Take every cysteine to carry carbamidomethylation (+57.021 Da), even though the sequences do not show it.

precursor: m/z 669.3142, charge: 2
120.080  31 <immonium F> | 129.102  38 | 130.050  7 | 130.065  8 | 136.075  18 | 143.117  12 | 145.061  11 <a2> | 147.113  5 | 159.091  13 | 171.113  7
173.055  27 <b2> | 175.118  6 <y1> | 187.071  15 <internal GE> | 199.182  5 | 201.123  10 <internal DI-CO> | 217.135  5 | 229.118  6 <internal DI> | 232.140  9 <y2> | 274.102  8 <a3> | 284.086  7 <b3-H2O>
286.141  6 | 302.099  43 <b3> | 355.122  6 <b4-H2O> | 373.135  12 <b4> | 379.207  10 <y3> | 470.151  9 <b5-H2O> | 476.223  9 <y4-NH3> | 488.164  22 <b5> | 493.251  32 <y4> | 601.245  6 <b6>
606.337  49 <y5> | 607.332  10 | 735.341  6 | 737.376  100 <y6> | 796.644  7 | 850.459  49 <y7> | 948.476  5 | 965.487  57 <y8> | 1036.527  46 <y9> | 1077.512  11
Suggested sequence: DGEADIMINFGR
Confidence: very high
Calculated mass: 1336.6082 Da
Precursor error: +4.3 ppm
Matched intensity: 78%
Protein's organism: Homo sapiens
Precursor neutral mass: 1336.614 Da

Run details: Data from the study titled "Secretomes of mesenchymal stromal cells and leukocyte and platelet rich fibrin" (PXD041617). Sample organism: Homo sapiens. The sample: material: L-PRF conditioned medium; extract: conditioned medium, 3 kDa ultrafiltration. The sample was digested using trypsin. Fragmentation was carried out by HCD, with LTQ Orbitrap Elite as the instrument.